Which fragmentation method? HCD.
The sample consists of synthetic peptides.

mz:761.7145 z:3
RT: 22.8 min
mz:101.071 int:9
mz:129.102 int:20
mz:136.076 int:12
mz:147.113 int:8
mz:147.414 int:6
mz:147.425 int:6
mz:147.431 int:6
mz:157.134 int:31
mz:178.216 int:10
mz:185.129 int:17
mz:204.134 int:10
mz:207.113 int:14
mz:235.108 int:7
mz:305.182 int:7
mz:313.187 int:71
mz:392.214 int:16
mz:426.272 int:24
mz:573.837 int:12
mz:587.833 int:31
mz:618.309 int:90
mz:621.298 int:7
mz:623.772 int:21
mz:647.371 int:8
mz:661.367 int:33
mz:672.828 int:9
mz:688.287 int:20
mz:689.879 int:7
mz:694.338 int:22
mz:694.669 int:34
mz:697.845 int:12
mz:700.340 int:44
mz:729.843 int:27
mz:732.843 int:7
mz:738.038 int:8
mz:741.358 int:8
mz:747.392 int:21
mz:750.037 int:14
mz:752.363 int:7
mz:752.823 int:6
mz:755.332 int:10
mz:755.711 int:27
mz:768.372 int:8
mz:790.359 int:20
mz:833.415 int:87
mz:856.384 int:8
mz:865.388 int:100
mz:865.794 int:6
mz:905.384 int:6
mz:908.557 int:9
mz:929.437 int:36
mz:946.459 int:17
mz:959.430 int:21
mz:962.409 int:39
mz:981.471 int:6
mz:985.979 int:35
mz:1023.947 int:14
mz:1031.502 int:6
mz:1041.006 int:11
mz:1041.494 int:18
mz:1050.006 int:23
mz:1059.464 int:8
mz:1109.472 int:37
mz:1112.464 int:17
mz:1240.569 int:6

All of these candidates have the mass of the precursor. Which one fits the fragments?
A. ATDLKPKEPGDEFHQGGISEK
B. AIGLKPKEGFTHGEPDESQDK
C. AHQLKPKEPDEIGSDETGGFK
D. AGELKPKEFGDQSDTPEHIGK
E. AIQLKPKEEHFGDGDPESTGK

Candidate E: AIQLKPKEEHFGDGDPESTGK. b and y ions that find a matching peak: 1 for A, 3 for B, 1 for C, 3 for D and 25 for E.

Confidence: 99%
Ions assigned: 101.071 -> immonium Q | 129.102 -> y1-H2O | 147.113 -> y1 | 157.134 -> a2 | 185.129 -> b2 | 204.134 -> y2 | 305.182 -> y3 | 313.187 -> b3 | 392.214 -> y4 | 426.272 -> b4 | 587.833 -> b10++ | 618.309 -> y6 | 621.298 -> internal PKEEH | 623.772 -> y12++ | 661.367 -> b11++ | 688.287 -> y13++ | 689.879 -> b12++ | 700.340 -> y19+++ | 738.038 -> y20+++ | 747.392 -> b13++ | 755.711 -> precursor-H2O+++ | 768.372 -> internal PKEEHF | 790.359 -> y8 | 833.415 -> b15++ | 856.384 -> y16-H2O++ | 865.388 -> y16++ | 905.384 -> y9 | 908.557 -> b8 | 929.437 -> y17++ | 946.459 -> b17++ | 962.409 -> y10 | 981.471 -> b18-NH3++ | 985.979 -> y18++ | 1031.502 -> b19-H2O++ | 1041.006 -> y19-H2O++ | 1041.494 -> y19-NH3++ | 1050.006 -> y19++ | 1109.472 -> y11